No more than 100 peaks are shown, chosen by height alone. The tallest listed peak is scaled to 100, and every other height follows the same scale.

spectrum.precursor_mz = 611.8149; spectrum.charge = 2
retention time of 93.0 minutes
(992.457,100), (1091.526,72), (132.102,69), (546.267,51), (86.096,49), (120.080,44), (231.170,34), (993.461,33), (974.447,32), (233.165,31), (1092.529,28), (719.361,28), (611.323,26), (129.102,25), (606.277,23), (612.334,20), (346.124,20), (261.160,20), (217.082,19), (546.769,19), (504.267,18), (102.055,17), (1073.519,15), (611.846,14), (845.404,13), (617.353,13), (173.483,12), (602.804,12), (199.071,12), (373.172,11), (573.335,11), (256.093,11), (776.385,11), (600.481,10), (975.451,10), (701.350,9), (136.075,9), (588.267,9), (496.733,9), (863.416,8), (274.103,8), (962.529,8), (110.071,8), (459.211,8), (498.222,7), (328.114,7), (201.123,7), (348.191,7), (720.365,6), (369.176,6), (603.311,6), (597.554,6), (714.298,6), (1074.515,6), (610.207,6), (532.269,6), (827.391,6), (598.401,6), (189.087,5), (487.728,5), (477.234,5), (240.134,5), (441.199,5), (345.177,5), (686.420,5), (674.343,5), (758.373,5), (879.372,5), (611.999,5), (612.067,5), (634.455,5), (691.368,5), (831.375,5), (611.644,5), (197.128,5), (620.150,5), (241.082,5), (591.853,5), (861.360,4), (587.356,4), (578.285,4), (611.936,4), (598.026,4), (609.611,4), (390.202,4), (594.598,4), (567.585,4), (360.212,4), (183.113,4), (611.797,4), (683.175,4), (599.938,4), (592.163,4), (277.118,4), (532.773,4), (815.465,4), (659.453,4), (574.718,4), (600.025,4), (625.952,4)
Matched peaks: 132.102 -> y1 | 231.170 -> y2 | 360.212 -> y3 | 504.267 -> y5 | 617.353 -> y6 | 261.160 -> b2 | 348.191 -> b3 | 477.234 -> b4 | 606.277 -> b5 | 719.361 -> b6 | 776.385 -> b7 | 863.416 -> b8 | 992.457 -> b9 | 1091.526 -> b10 | 588.267 -> b5-H2O | 701.350 -> b6-H2O | 758.373 -> b7-H2O | 845.404 -> b8-H2O | 974.447 -> b9-H2O | 1073.519 -> b10-H2O | 233.165 -> a2 | 578.285 -> a5 | 691.368 -> a6 | 602.804 -> parent-H2O²⁺ | 183.113 -> internal LS-H2O | 189.087 -> internal SE-CO | 199.071 -> internal SE-H2O | 201.123 -> internal LS | 217.082 -> internal SE | 256.093 -> internal GSE-H2O | 274.103 -> internal GSE | 328.114 -> internal SEE-H2O | 346.124 -> internal SEE | 373.172 -> internal GSEV | 459.211 -> internal LSEE | 86.096 -> imm. L/I | 102.055 -> imm. E | 120.080 -> imm. F | 603.311 -> parent-H2O²⁺ 13C | 720.365 -> b6 13C | 975.451 -> b9-H2O 13C | 993.461 -> b9 13C | 1074.515 -> b10-H2O 13C | 1092.529 -> b10 13C
Top hit: FLSEELGSEVL
Estimated probability: 99%
Molecular formula: C55H87N11O20
Calculated mass: 1221.6129 Da
Precursor mass error: +1.9 ppm
Bond coverage: 9 of 10
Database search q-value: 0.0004
Organism: Homo sapiens

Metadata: Source organism: Homo sapiens. Sample details: run type: fraction series; strain: SK-N-MC expressing HLA-A*02:01; material: cells; health: Ewing sarcoma; treatment: interferon gamma; dose: 100 IU/mL; time: 24 h; extract: HLA class I peptides (bb7.2 immunoprecipitation); fraction: 7. Protease digestion: not performed. The mass spectrometer used was Orbitrap Fusion, with HCD as the fragmentation method.